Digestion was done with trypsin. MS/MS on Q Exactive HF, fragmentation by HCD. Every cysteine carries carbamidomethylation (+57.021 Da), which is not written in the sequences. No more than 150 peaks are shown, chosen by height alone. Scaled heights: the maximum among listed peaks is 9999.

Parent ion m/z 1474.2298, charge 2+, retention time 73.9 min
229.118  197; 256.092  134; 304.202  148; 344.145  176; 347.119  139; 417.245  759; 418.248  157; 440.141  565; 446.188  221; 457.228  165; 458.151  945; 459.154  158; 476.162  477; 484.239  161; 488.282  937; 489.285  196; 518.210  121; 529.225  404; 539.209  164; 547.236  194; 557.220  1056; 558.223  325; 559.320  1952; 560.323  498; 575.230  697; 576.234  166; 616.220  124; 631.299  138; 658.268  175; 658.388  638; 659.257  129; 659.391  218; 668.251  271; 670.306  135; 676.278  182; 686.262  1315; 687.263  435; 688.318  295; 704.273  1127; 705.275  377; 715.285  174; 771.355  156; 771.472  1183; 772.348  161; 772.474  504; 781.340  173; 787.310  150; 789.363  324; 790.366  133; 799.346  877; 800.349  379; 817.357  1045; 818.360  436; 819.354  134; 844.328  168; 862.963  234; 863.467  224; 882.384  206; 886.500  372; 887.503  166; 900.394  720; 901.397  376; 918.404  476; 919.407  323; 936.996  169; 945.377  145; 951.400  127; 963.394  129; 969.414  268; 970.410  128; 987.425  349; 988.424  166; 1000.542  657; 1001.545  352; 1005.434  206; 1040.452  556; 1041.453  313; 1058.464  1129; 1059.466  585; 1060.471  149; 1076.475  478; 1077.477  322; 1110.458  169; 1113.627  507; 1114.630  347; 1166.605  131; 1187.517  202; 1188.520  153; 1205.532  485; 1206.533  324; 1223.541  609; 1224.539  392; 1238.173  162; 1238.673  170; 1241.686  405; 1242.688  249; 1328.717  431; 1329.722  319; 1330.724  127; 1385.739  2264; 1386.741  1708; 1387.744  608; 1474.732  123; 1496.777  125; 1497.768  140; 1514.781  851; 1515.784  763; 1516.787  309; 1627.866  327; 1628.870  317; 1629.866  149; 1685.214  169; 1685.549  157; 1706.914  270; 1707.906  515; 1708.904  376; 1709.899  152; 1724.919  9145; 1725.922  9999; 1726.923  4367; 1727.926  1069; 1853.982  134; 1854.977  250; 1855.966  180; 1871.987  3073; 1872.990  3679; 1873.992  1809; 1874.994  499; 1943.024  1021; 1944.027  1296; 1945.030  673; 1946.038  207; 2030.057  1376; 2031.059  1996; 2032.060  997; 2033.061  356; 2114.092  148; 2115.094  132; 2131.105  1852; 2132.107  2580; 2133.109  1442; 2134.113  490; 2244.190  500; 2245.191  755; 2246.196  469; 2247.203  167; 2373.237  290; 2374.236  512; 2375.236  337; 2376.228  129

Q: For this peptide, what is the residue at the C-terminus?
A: R = arginine.

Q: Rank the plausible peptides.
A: EGSSDVEITSAFPLEGSQLNDLVAALER, confident, 99%

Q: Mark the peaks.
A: 229.118 is internal-VE, 256.092 is b3-H2O, 344.145 is internal-DVE, 347.119 is internal-GSSD, 417.245 is y3, 418.248 is y3 isotope, 457.228 is internal-DVEI, 458.151 is b5-H2O, 459.154 is b5-H2O isotope, 476.162 is b5, 484.239 is internal-PLEGS, 488.282 is y4, 489.285 is y4 isotope, 547.236 is a6, 557.220 is b6-H2O, 558.223 is b6-H2O isotope, 559.320 is y5, 560.323 is y5 isotope, 575.230 is b6, 576.234 is b6 isotope, 658.388 is y6, 659.391 is y6 isotope, 676.278 is a7, 686.262 is b7-H2O, 687.263 is b7-H2O isotope, 704.273 is b7, 705.275 is b7 isotope, 771.472 is y7, 772.474 is y7 isotope, 789.363 is a8, 790.366 is a8 isotope, 799.346 is b8-H2O, 800.349 is b8-H2O isotope, 817.357 is b8, 818.360 is b8 isotope, 862.963 is y16^2, 863.467 is y16^2 isotope, 886.500 is y8, 887.503 is y8 isotope, 900.394 is b9-H2O, 901.397 is b9-H2O isotope, 918.404 is b9, 919.407 is b9 isotope, 987.425 is b10-H2O, 988.424 is b10-H2O isotope, 1000.542 is y9, 1001.545 is y9 isotope, 1005.434 is b10, 1058.464 is b11-H2O, 1059.466 is b11-H2O isotope, 1060.471 is b11-H2O 2nd isotope, 1076.475 is b11, 1077.477 is b11 isotope, 1113.627 is y10, 1114.630 is y10 isotope, 1205.532 is b12-H2O, 1206.533 is b12-H2O isotope, 1223.541 is b12, 1224.539 is b12 isotope, 1241.686 is y11, 1242.688 is y11 isotope, 1328.717 is y12, 1329.722 is y12 isotope, 1330.724 is y12 2nd isotope, 1385.739 is y13, 1386.741 is y13 isotope, 1387.744 is y13 2nd isotope, 1496.777 is y14-H2O, 1497.768 is y14-NH3, 1514.781 is y14, 1515.784 is y14 isotope, 1516.787 is y14 2nd isotope, 1627.866 is y15, 1628.870 is y15 isotope, 1629.866 is y15 2nd isotope, 1706.914 is y16-H2O, 1707.906 is y16-NH3, 1708.904 is y16-NH3 isotope, 1709.899 is y16-NH3 2nd isotope, 1724.919 is y16, 1725.922 is y16 isotope, 1726.923 is y16 2nd isotope, 1727.926 is y16 3rd isotope, 1853.982 is y17-H2O, 1854.977 is y17-H2O isotope, 1855.966 is y17-H2O 2nd isotope, 1871.987 is y17, 1872.990 is y17 isotope, 1873.992 is y17 2nd isotope, 1874.994 is y17 3rd isotope, 1943.024 is y18, 1944.027 is y18 isotope, 1945.030 is y18 2nd isotope, 1946.038 is y18 3rd isotope, 2030.057 is y19, 2031.059 is y19 isotope, 2032.060 is y19 2nd isotope, 2033.061 is y19 3rd isotope, 2114.092 is y20-NH3, 2115.094 is y20-NH3 isotope, 2131.105 is y20, 2132.107 is y20 isotope, 2133.109 is y20 2nd isotope, 2134.113 is y20 3rd isotope, 2244.190 is y21, 2245.191 is y21 isotope, 2246.196 is y21 2nd isotope, 2247.203 is y21 3rd isotope, 2373.237 is y22, 2374.236 is y22 isotope, 2375.236 is y22 2nd isotope, 2376.228 is y22 3rd isotope

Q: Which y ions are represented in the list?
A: y3, y4, y5, y6, y7, y8, y9, y10, y11, y12, y13, y14, y15, y16, y17, y18, y19, y20, y21 and y22.

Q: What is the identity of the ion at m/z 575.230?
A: At m/z 575.230: b6, corresponding to the first 6 residues (EGSSDV), charge 1+.

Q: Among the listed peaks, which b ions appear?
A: b5, b6, b7, b8, b9, b10, b11 and b12.